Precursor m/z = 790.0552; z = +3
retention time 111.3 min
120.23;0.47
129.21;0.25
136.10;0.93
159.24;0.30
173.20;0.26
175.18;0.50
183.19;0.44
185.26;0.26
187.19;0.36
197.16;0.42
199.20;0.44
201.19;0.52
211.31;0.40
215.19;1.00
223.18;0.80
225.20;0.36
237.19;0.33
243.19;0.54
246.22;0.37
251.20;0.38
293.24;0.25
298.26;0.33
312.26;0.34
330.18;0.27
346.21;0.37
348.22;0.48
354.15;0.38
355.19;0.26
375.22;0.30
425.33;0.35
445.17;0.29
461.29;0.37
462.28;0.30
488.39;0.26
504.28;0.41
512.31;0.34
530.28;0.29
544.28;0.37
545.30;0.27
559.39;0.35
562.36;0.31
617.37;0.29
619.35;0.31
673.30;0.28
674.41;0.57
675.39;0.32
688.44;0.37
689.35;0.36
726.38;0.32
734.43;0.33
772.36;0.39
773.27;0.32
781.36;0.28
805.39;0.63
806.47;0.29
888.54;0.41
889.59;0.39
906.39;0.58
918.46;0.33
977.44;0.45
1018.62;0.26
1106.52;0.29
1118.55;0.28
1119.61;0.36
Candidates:
  EIEAEYPISITGM[+15.9949]LMDAIEAR - 98%
Formula: C102H166N24O36S2
Monoisotopic mass: 2367.1338 Da
Precursor mass error: +4.2 ppm
Explained intensity: 26%
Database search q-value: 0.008
Peak identities:
215.19,a2
136.10,immonium Y
805.39,y7
674.41,y6
243.19,b2
175.18,y1
246.22,y2
559.39,y5
918.46,y8
675.39,y6 13C
375.22,y3
806.47,y7 13C
488.39,y4

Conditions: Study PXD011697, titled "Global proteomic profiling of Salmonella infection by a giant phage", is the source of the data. Derived from Salmonella phage SPN3US. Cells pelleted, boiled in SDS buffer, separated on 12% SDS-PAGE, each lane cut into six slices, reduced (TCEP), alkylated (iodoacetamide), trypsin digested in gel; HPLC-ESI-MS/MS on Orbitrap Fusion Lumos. Cleavage enzyme: trypsin. Acquisition instrument: Orbitrap Fusion Lumos. Low-resolution MS/MS; allow 0.5 m/z on fragment masses.